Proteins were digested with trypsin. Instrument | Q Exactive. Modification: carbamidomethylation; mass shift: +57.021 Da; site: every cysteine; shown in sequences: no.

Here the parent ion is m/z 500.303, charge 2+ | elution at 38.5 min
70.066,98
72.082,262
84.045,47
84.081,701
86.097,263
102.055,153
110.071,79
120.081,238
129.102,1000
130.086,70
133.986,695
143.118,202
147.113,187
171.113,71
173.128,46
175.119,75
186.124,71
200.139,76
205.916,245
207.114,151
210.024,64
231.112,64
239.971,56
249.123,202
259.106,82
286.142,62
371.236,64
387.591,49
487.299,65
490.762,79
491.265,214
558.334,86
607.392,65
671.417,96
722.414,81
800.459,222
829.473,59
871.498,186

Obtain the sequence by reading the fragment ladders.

The 2+ precursor at m/z 500.303 corresponds to a neutral mass of 998.591 Da.

y-ion series, C-terminus onward, starting at 19.018 (water plus a proton):
y1 175.119: +156.101 = R
y ion 487.299: +312.180 = residues not identified by this step
y ion 558.334: +71.035 = A
y ion 671.417: +113.083 = L/I
y ion 800.459: +129.042 = E
y ion 871.498: +71.039 = A
Gap between the last y ion and the whole peptide (MH+): 128.10 = K

Putting the steps together: KAELA<gap 312.180>R. This is not a full sequence. Each L may be isoleucine.

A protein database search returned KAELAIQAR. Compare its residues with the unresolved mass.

IQA accounts for the 312.180 gap (calc. 312.180).
The peptide's calculated mass is 998.587 Da.

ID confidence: very strong
Peaks accounted for: 84.081 [imm K-NH3], 86.097 [imm L/I], 800.459 [y7], 871.498 [y8], 102.055 [imm E], 671.417 [y6], 558.334 [y5], 200.139 [b2], 175.119 [y1], 487.299 [y4], 84.045 [imm E-H2O]